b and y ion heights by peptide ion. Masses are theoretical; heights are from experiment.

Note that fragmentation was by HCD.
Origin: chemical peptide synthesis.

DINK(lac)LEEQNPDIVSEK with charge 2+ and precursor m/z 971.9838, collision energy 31
147.113 : 54 <y1>
229.118 : 27 <b2>
276.155 : 23 <y2>
343.161 : 54 <b3>
363.187 : 78 <y3>
451.235 : 2 <y8++>
462.256 : 69 <y4>
543.277 : 100 <b4>
575.340 : 17 <y5>
627.304 : 4 <b10++>
656.361 : 21 <b5>
690.367 : 2 <y6>
785.404 : 11 <b6>
787.420 : 72 <y7>
790.894 : 2 <b13++>
901.463 : 62 <y8>
914.447 : 9 <b7>
914.470 : 9 <y15++>
1029.521 : 22 <y9>
1042.505 : 5 <b8>
1156.548 : 5 <b9>
1158.564 : 22 <y10>
1287.606 : 53 <y11>
1400.690 : 39 <y12>
1481.712 : 2 <b12>
1600.807 : 2 <y13>

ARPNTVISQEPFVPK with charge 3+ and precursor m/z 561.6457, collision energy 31
147.113 : 100 <y1>
244.166 : 55 <y2>
270.648 : 19 <b5++>
294.181 : 8 <y5++>
320.182 : 8 <b6++>
343.234 : 9 <y3>
420.240 : 4 <b8++>
422.732 : 2 <y7++>
439.241 : 7 <b4>
466.248 : 7 <y8++>
490.302 : 4 <y4>
522.790 : 3 <y9++>
540.289 : 42 <b5>
587.355 : 17 <y5>
597.317 : 4 <b11++>
639.357 : 60 <b6>
716.398 : 18 <y6>
752.441 : 22 <b7>
839.473 : 5 <b8>
844.456 : 8 <y7>
931.488 : 27 <y8>
1044.572 : 17 <y9>
1096.575 : 7 <b10>

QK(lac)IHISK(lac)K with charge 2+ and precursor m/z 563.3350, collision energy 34
147.113 : 43 <y1>
329.182 : 33 <b2>
342.706 : 31 <y5++>
347.229 : 40 <y2>
399.248 : 10 <y6++>
434.261 : 100 <y3>
442.266 : 12 <b3>
499.306 : 14 <y7++>
547.345 : 55 <y4>
579.325 : 10 <b4>
684.404 : 77 <y5>
692.409 : 7 <b5>
779.441 : 13 <b6>
797.488 : 59 <y6>
979.557 : 5 <b7>
997.604 : 9 <y7>

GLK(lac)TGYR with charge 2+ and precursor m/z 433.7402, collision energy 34
171.113 : 11 <b2>
175.119 : 32 <y1>
338.182 : 4 <y2>
348.687 : 8 <y5++>
371.229 : 10 <b3>
395.204 : 33 <y3>
496.251 : 100 <y4>
696.367 : 91 <y5>